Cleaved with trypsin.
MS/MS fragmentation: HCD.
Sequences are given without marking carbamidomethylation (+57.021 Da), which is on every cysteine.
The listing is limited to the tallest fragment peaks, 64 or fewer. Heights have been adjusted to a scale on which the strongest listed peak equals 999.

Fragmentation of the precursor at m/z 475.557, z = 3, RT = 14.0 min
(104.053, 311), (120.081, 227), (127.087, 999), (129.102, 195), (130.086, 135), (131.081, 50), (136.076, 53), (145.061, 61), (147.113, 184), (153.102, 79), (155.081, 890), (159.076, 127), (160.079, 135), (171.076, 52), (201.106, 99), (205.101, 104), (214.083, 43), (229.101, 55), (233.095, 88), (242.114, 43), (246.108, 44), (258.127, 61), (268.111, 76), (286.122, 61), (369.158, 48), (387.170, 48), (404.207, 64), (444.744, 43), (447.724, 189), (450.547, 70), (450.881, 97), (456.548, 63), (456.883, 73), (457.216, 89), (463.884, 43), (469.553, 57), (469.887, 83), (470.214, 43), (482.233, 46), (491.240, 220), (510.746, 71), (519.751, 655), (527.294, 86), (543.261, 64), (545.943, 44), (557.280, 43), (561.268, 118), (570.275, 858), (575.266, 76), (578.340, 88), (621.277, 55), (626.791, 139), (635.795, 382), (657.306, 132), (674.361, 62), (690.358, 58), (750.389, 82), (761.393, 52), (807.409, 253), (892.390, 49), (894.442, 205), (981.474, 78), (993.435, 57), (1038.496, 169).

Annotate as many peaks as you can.
104.053	immonium M
120.081	immonium F
127.087	a2
129.102	y1-H2O
130.086	y1-NH3
131.081	int. TG-CO
145.061	int. GS
147.113	y1
155.081	b2
159.076	int. TG
201.106	int. PM-CO
205.101	int. MT-CO
229.101	int. PM
233.095	int. MT
246.108	int. TGS
258.127	a3
268.111	b3-H2O
286.122	b3
369.158	b4-H2O
387.170	b4
404.207	y8^2+
447.724	y9^2+
456.548	y14^3+
456.883	y14^3+ isotope
457.216	y14^3+ 2nd isotope
469.553	precursor-H2O^3+
469.887	precursor-H2O^3+ isotope
482.233	y10-H2O^2+
491.240	y10^2+
510.746	y11-H2O^2+
519.751	y11^2+
561.268	y12-H2O^2+
570.275	y12^2+
578.340	y5
626.791	y13-H2O^2+
635.795	y13^2+
750.389	y7
807.409	y8
894.442	y9
981.474	y10
1038.496	y11

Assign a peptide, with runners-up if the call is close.
GPMTGSSGGDR[+14.0157]GGFK - 99%